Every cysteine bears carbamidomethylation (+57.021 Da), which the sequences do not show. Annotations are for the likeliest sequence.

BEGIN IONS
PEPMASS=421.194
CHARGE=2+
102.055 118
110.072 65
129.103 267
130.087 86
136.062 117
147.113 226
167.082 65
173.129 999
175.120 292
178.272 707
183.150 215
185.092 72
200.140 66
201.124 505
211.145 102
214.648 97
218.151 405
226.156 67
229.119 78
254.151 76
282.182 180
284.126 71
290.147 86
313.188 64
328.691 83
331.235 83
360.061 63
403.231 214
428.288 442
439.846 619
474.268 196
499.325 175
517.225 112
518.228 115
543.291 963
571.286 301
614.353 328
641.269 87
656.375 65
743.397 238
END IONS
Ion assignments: 175.120 (y1 +R), 290.147 (y2 +D), 403.231 (y3 +I), 474.268 (y4 +A), 641.269 (y5 +S[+79.9663]), 201.124 (b2 +SL), 543.291 (y5-98), 656.375 (y6-98), 328.691 (y6-98^2), 173.129 (a2)
Assignment: SLS[+79.9663]AIDR
How sure: confident
PTMs: phosphorylation on S3; Monoisotopic mass: 840.3742 Da; Intensity explained: 38%; Bond coverage: 5 of 6; Residues the ladder does not order: S1-L2

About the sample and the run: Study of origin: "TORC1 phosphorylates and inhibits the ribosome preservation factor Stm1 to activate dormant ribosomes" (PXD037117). Organisms in this study: Saccharomyces cerevisiae and Homo sapiens. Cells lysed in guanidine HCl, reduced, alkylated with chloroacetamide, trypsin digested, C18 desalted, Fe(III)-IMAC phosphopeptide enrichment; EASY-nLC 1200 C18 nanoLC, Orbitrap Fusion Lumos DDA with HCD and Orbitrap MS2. Sample conditions: extract: phosphopeptides (Fe(III)-IMAC enrichment). Note that the instrument was Orbitrap Fusion Lumos.